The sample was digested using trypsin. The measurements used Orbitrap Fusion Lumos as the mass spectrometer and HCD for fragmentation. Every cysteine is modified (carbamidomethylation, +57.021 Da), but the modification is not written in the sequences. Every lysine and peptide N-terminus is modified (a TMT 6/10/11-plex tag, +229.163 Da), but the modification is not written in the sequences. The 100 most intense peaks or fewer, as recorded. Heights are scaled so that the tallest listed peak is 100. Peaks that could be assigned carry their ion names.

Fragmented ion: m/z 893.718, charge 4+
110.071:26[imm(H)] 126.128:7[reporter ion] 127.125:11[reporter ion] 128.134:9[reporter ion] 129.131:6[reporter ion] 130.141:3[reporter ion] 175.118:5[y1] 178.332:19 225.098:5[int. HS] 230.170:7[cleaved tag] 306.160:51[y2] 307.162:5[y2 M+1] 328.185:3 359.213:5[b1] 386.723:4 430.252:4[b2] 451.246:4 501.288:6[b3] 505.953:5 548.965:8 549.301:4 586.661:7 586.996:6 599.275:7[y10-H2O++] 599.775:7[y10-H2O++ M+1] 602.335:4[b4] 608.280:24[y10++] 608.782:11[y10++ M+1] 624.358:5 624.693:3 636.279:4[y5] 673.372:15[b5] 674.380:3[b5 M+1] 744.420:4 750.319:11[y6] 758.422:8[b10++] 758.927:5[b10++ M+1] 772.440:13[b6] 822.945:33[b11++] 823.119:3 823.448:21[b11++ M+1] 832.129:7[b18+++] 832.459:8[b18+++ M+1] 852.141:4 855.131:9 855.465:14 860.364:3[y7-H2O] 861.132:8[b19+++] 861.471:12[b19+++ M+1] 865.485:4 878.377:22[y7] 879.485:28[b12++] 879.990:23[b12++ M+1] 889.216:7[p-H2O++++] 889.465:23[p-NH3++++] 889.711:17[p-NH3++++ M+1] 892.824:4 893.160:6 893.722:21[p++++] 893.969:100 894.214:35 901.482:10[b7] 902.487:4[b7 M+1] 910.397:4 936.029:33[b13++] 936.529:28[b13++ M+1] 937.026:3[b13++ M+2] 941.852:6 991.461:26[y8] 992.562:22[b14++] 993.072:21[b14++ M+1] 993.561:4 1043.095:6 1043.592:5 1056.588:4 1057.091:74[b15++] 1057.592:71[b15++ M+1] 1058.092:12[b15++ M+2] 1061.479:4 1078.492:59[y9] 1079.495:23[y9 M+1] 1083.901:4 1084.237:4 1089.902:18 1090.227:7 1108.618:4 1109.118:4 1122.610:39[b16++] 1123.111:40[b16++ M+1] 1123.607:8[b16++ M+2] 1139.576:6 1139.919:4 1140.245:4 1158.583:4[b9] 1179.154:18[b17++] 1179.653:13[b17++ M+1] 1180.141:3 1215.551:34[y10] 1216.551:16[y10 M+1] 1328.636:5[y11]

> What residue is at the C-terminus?
Arginine, symbol R.

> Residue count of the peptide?
27 residues in total.

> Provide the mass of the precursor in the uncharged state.
3570.843 Da, found by subtracting 1.00728 from the m/z and multiplying the difference by 4.

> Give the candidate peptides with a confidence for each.
EAATAVEQEKEILLEMIHSIQNSQDMR (0.99)

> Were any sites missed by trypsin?
The number of missed sites is 1: after K10.

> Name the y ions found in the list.
y1, y2, y5, y6, y7, y8, y9, y10 and y11.

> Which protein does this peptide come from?
BAG family molecular chaperone regulator 2 (BAG2, O95816), residues 44 to 70.

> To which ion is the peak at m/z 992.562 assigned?
m/z 992.562 represents b14++, namely the first 14 residues (EAATAVEQEKEILL), charge 2+.